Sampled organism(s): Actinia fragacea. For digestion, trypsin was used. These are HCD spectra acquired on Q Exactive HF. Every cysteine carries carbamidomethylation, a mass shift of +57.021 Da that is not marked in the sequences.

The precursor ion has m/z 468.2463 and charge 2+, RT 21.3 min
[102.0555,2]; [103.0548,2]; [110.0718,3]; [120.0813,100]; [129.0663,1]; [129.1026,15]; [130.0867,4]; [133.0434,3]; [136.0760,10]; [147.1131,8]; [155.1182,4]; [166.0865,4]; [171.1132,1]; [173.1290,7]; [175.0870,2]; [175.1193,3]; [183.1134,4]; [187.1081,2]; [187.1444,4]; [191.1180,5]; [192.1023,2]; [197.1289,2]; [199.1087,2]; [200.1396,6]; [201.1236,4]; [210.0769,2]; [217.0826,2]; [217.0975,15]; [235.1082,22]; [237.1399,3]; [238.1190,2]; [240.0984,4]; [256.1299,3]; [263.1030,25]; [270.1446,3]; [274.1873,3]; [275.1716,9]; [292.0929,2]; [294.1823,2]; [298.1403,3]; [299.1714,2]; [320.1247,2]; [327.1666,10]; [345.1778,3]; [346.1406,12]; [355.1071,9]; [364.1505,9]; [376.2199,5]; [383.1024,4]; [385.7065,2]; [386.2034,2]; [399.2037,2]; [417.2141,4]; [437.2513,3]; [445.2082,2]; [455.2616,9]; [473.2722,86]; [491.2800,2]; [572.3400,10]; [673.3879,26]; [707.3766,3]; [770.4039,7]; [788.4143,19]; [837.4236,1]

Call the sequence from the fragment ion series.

Neutral precursor mass: 934.478 Da, from m/z 468.2463 at charge 2+.

y series, reading in from the C-terminus, initial value water plus a proton (19.018):
y1 147.1131: +128.0953 = K
y ion 275.1716: +128.0585 = a gap consistent with Q, or A + G
y ion 376.2199: +101.0483 = T
y ion 473.2722: +97.0523 = P
y ion 572.3400: +99.0678 = V
y ion 673.3879: +101.0479 = T
y ion 788.4143: +115.0264 = D
Taking the last y ion from MH+ leaves 147.07 = F

b ions: N-terminus first, starting mass one proton (1.007):
b2 263.1030: +262.0957 = a gap consistent with D + F, or M + M
b3 364.1505: +101.0475 = T

These singly charged ions give only part of the sequence: FDTVPT(128.0585 Da)K.

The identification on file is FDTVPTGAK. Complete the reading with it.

128.0585 = GA (calculated 128.059)
Peptide mass: 934.476 Da (calculated).

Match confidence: 99%
Annotation: 120.0813 = immonium F, 129.0663 = internal-GA, 129.1026 = y1-H2O, 130.0867 = y1-NH3, 147.1131 = y1, 171.1132 = internal-PT-CO, 197.1289 = internal-VP, 199.1087 = internal-PT, 200.1396 = y2-H2O, 201.1236 = y2-NH3, 217.0826 = internal-DT, 235.1082 = a2, 237.1399 = y5^2+, 238.1190 = internal-PTG-H2O, 256.1299 = internal-PTG, 263.1030 = b2, 275.1716 = y3, 327.1666 = internal-PTGA, 346.1406 = b3-H2O, 364.1505 = b3, 376.2199 = y4, 385.7065 = y8-H2O^2+, 445.2082 = b4-H2O, 455.2616 = y5-H2O, 473.2722 = y5, 572.3400 = y6, 673.3879 = y7, 770.4039 = y8-H2O, 788.4143 = y8